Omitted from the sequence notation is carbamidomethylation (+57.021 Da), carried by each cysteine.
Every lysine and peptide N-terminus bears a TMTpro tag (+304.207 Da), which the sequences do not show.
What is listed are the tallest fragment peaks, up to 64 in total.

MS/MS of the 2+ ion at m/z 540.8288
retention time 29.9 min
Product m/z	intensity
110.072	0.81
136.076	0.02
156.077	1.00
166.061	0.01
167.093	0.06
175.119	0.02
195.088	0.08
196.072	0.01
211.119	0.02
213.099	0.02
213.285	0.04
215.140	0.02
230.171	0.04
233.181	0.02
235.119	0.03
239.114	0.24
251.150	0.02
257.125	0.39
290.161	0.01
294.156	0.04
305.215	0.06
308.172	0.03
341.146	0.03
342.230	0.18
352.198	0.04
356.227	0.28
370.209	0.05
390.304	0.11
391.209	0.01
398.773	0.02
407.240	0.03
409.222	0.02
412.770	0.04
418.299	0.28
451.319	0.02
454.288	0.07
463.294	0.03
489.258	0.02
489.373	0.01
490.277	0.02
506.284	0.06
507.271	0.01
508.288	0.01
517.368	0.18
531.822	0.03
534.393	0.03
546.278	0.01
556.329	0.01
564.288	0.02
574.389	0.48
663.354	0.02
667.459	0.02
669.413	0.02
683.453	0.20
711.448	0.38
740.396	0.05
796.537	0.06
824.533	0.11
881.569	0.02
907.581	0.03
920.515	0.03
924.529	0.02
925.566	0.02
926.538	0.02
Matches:
- IVGHLTH (prob. 98%)
Mods: only the fixed ones; Mass error: +1.7 ppm; Explained intensity: 86%; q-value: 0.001; Neutral mass: 1079.643 Da; Termini: one end was not made by the enzyme; Order not shown by the fragments: none
Fragment matches:
156.077  y1+
257.125  y2+
370.209  y3+
507.271  y4+
564.288  y5+
663.354  y6+
418.299  b1+
517.368  b2+
574.389  b3+
711.448  b4+
356.227  b4++
824.533  b5+
412.770  b5++
463.294  b6++
239.114  y2-H2O+
352.198  y3-H2O+
489.258  y4-H2O+
546.278  y5-H2O+
454.288  b6-H2O++
390.304  a1+
489.373  a2+
683.453  a4+
796.537  a5+
531.822  precursor-H2O++
167.093  int(GH-CO)
195.088  int(GH)
215.140  int(LT)
251.150  int(HL)
294.156  int(VGH)
308.172  int(GHL)
407.240  int(VGHL)
409.222  int(GHLT)
110.072  H immonium
305.215  whole tag

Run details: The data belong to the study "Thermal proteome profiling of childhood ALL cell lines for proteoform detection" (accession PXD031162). The sample analysed here came from Homo sapiens. The sample: material: cells; health: childhood B cell precursor acute lymphoblastic leukemia; extract: soluble protein after heat treatment; fraction: 55. The protease used was trypsin. Instrument: Q Exactive HF (fragmentation by HCD).